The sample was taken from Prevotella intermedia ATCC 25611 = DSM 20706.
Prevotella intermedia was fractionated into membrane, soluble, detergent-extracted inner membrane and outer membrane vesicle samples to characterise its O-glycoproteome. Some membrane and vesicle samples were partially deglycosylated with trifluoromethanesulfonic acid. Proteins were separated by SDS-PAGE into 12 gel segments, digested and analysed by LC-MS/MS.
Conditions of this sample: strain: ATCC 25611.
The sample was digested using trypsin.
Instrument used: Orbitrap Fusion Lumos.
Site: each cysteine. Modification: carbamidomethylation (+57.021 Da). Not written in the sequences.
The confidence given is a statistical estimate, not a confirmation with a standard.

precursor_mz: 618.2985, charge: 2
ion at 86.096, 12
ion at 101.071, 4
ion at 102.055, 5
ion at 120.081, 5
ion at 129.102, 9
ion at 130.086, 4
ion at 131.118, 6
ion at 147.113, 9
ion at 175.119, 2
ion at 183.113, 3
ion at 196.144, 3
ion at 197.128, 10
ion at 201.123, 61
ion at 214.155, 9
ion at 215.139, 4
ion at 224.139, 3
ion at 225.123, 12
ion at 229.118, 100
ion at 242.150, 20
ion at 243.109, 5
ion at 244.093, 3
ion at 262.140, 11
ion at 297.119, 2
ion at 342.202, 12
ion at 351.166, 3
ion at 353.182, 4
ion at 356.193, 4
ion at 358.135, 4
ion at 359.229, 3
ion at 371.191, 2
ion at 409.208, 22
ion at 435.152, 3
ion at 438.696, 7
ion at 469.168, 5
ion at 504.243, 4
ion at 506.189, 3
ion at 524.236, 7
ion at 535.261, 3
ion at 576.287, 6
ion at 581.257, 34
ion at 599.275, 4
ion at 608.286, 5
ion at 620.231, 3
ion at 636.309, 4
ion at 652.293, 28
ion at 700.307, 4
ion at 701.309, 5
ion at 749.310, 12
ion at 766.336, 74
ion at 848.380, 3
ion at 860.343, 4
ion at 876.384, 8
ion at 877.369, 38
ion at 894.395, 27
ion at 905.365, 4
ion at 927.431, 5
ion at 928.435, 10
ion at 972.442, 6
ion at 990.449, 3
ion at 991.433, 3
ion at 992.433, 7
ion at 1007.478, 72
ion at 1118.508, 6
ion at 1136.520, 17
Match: VELQNAGDFDK
Probability correct: 0.99
Modifications: none
Elemental formula: C53H82N14O20
Precursor mass error: -0.4 ppm
Cleavages seen: 10 of 10
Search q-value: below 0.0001
Neutral mass: 1234.582 Da
Ion assignments: y1 147.113, y2 262.140, y3 409.208, y4 524.236, y5 581.257, y6 652.293, y7 766.336, y8 894.395, y9 1007.478, y9^2 504.243, y10 1136.520, b2 229.118, b3 342.202, y1-18 129.102, y1-17 130.086, y7-17 749.310, y8-18 876.384, y8-17 877.369, y8-18^2 438.696, y9-17 990.449, y10-18 1118.508, a2 201.123, internal-LQ-28 214.155, internal-LQ 242.150, internal-QN 243.109, internal-AGD 244.093, internal-ELQ-18 353.182, internal-LQN 356.193, internal-NAGD 358.135, internal-ELQ 371.191, internal-GDFD 435.152, immonium L/I 86.096, immonium Q 101.071, immonium E 102.055, immonium F 120.081